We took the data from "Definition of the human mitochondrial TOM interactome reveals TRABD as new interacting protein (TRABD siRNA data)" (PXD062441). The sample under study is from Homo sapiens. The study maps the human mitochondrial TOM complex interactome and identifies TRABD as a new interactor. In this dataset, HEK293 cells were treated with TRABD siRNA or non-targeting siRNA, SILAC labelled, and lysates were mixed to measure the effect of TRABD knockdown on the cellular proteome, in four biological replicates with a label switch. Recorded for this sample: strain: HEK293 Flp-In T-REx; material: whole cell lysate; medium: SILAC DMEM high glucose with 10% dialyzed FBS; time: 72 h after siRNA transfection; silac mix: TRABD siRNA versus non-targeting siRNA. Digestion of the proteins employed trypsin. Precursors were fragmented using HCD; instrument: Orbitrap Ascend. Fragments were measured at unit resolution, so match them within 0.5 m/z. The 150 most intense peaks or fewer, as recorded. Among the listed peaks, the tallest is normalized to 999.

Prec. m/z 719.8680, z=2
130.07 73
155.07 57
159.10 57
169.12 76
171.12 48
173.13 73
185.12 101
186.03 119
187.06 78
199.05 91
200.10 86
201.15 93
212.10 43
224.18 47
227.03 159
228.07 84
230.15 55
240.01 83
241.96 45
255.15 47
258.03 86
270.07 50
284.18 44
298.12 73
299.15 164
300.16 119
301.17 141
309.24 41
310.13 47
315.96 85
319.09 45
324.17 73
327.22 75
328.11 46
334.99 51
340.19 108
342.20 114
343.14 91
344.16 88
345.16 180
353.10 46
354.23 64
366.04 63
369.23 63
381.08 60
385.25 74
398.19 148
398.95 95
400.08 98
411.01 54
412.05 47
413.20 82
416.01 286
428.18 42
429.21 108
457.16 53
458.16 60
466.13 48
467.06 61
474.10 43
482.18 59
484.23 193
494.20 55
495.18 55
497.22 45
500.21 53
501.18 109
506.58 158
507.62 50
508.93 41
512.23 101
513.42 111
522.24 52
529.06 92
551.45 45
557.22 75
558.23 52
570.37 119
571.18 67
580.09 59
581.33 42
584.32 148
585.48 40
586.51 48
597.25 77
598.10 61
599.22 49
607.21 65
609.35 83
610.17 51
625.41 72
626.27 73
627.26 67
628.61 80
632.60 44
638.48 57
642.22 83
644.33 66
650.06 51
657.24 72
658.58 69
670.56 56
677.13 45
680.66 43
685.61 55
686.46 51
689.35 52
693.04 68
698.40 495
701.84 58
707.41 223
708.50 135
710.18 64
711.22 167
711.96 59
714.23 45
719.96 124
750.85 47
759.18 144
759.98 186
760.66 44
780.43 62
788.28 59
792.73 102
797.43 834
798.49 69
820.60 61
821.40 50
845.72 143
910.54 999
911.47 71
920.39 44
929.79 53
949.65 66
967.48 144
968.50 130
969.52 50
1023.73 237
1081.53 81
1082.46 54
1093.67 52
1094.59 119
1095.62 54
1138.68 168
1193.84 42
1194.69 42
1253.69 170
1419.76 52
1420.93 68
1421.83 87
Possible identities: {"ANDDIIVNWVNR[+10.0083]": "99%"}
Mods: a heavy SILAC label on R12 | Chemical formula: C56[13C]6H97N15[15N]4O20 | Theoretical neutral mass: 1437.7240 Da | Mass error: -1.8 ppm | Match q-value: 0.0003
Labelled peaks: imm(W) = 159.10 | b2-NH3 = 169.12 | y1 = 185.12 | b2 = 186.03 | b3-NH3 = 284.18 | y2 = 299.15 | b3 = 301.17 | b4-H2O or y3 = 398.19 | a5 = 501.18 | b5-NH3 = 512.23 | y4 = 584.32 | y4 M+1 = 585.48 | b6 = 642.22 | y5 = 698.40 | y6-NH3 = 780.43 | y6 = 797.43 | y6 M+1 = 798.49 | y7 = 910.54 | y7 M+1 = 911.47 | y8 = 1023.73 | y9 = 1138.68 | y10 = 1253.69